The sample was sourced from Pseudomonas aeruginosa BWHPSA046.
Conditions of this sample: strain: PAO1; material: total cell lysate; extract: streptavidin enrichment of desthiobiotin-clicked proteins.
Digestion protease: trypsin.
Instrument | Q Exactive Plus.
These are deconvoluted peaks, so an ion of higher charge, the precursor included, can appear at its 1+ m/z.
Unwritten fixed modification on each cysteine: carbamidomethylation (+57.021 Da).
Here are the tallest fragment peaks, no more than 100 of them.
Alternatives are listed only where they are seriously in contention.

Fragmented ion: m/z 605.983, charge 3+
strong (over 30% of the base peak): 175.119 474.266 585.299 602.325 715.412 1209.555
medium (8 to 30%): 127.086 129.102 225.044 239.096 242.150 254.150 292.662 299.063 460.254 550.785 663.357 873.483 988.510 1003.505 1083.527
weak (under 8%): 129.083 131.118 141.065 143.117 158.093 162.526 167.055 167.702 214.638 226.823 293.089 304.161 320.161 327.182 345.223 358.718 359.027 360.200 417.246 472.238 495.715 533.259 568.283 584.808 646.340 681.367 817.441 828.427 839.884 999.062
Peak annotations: 158.093 y1-NH3, 175.119 y1, 242.150 int LQ, 292.662 y5-H2O^2, 304.161 y2, 417.246 y3, 472.238 b8^2, 474.266 y4, 568.283 b5, 585.299 y5-NH3, 602.325 y5, 663.357 b6-H2O, 681.367 b6, 715.412 y6, 828.427 b7, 873.483 y8, 988.510 y9, 1083.527 b10-H2O
Possible identities: {"ATHK[Carbamyl]SLFDGTLQGIER": "85%", "[Carbamyl]-ATHKSLFDGTLQGIER": "5%"}
Positional isomers that this scan does not fully resolve.
Mods: carbamylation on K4
Elemental formula: C78H126N24O26
Monoisotopic mass: 1814.9275 Da
Explained intensity: 61%
Backbone bonds with an ion: 10 of 15